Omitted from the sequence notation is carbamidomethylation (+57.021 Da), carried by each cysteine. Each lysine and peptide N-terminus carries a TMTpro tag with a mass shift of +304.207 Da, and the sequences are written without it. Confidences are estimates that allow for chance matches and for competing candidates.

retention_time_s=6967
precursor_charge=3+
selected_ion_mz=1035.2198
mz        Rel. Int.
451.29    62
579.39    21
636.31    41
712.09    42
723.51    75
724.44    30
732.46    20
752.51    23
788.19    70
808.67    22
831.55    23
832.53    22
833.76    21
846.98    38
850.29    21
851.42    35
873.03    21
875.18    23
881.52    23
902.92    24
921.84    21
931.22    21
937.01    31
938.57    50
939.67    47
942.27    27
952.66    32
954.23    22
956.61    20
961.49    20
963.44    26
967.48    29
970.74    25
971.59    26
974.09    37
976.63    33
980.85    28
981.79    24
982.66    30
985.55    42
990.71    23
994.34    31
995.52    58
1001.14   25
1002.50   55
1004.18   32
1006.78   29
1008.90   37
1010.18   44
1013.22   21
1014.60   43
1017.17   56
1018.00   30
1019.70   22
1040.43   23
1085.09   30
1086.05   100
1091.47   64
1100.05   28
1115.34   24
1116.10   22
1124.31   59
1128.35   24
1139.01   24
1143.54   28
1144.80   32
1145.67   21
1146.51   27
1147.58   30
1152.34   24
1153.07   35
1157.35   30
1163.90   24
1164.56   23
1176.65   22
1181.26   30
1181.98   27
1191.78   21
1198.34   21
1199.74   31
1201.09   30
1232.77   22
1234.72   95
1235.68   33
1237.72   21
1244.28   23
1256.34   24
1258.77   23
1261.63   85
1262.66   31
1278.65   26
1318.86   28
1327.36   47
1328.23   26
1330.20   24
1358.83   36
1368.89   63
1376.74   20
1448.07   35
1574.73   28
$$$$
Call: SAVTSLLDGLNQAFEEVSSQSGGAK [fairly confident, 90%]
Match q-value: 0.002
Protein match: Nesprin-1 (SYNE1, Q8NF91)
Species: Homo sapiens
Residues whose order the peaks leave open: S1-L7, G9-L10, N11-Q12, F14-E16, V17-S18, G23-A24
Ion assignments: 451.29 [y1] | 579.39 [y3] | 636.31 [y4] | 723.51 [y5] | 724.44 [y5 13C] | 752.51 [b12²⁺] | 788.19 [b13²⁺] | 851.42 [y6] | 921.84 [y15²⁺] | 938.57 [y7] | 976.63 [b7] | 990.71 [b16²⁺] | 1091.47 [b8] | 1124.31 [y9] | 1234.72 [b21²⁺] | 1261.63 [b10] | 1262.66 [b10 13C] | 1327.36 [b24²⁺] | 1574.73 [b13]

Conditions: organism=Homo sapiens. Recorded for this sample: material: retina (macular punch inferior to fovea); mixed in multiplex: post-mortem interval 12 h and 18 h, 7 donors; fraction: high pH fraction 35% acetonitrile. The protein sample was treated with trypsin for digestion. Instrument = Orbitrap Eclipse; fragmentation = CID. Fragment masses are of low resolution, good to about 0.5 m/z.